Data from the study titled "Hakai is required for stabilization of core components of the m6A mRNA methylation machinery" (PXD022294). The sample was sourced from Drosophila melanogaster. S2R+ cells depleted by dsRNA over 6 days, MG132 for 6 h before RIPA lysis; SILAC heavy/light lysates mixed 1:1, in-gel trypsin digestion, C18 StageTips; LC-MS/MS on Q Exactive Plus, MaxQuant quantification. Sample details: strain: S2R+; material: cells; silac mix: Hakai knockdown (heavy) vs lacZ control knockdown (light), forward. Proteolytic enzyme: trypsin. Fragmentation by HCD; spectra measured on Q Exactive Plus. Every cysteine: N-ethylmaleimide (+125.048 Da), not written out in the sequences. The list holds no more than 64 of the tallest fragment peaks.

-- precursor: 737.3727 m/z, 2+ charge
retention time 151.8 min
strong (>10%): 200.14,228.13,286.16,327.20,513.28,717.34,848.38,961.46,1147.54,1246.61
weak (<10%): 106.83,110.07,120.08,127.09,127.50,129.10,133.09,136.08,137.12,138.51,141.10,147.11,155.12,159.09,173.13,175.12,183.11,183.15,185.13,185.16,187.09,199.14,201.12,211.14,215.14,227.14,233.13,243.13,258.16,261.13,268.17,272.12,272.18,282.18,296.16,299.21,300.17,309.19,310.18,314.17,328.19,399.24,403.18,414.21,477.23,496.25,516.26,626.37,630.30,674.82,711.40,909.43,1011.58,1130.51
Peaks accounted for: y1 +R = 175.12 | y2 +C = 403.18 | y3 +L = 516.26 | y4 +N = 630.30 | y5 +S = 717.34 | y6 +M = 848.38 | y7 +L = 961.46 | y8 +W = 1147.54 | y9 +V = 1246.61 | b2 +NI = 228.13 | b3 +V = 327.20 | b4 +W = 513.28 | b5 +L = 626.37 | y8-NH3 = 1130.51 | b3-H2O = 309.19 | b3-NH3 = 310.18 | b4-NH3 = 496.25 | a2 = 200.14 | a3 = 299.21 | int. VW-CO = 258.16 | int. WL-CO = 272.18 | int. VW = 286.16 | int. WL = 300.17 | int. IVW = 399.24 | imm(W) = 159.09
Potential peptides:
1) NIVWLMSNLCR (0.99)
Chemical formula: C65H104N18O17S2
Error: +2.7 ppm
Share of listed intensity explained: 81%
Bond coverage: 9 of 10
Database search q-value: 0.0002